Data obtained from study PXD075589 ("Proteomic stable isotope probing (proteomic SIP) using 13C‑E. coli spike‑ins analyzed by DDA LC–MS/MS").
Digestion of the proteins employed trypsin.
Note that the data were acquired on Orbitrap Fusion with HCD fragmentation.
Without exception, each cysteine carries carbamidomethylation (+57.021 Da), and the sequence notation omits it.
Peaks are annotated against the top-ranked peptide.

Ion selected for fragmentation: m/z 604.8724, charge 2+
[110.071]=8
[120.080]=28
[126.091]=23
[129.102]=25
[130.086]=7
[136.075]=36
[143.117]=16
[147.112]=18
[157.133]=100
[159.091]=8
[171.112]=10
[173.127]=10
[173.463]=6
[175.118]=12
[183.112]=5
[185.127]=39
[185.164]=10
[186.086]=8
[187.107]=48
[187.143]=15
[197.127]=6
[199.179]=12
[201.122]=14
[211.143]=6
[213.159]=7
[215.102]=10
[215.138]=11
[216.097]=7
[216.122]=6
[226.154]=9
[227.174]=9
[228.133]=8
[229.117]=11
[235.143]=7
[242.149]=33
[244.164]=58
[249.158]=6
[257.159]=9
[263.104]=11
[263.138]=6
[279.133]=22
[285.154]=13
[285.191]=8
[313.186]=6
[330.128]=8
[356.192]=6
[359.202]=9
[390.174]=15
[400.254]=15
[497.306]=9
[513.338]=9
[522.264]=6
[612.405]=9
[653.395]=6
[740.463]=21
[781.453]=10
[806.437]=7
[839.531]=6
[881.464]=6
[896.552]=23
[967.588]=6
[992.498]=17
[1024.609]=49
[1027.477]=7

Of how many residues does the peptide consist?
Residues: 13.

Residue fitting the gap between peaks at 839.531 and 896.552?
Observed 57.021, residue mass 57.021, matched to glycine (G).

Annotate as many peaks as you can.
- y1 +K, 147.112
- y2 +P, 244.164
- y4 +GV, 400.254
- y5 +I, 513.338
- y6 +V, 612.405
- y7 +Q, 740.463
- y8 +V, 839.531
- y9 +G, 896.552
- y10 +A, 967.588
- y11 +G, 1024.609
- b2 +AI, 185.127
- b3 +G, 242.149
- b4 +A, 313.186
- y1-H2O, 129.102
- y1-NH3, 130.086
- y2-H2O, 226.154
- a2, 157.133
- a4, 285.191
- internal IG-CO, 143.117
- internal IG, 171.112
- internal VI-CO, 185.164
- internal GAG, 186.086
- internal VP, 197.127
- internal VI, 213.159
- internal VQ, 228.133
- internal GVQ, 285.154
- internal AGVQ, 356.192

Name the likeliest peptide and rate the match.
AIGAGVQVIGVPK
ID confidence: firm, 99%

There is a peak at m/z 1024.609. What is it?
Ion y11 is the peak at m/z 1024.609: the last 11 residues (GAGVQVIGVPK), charge 1+.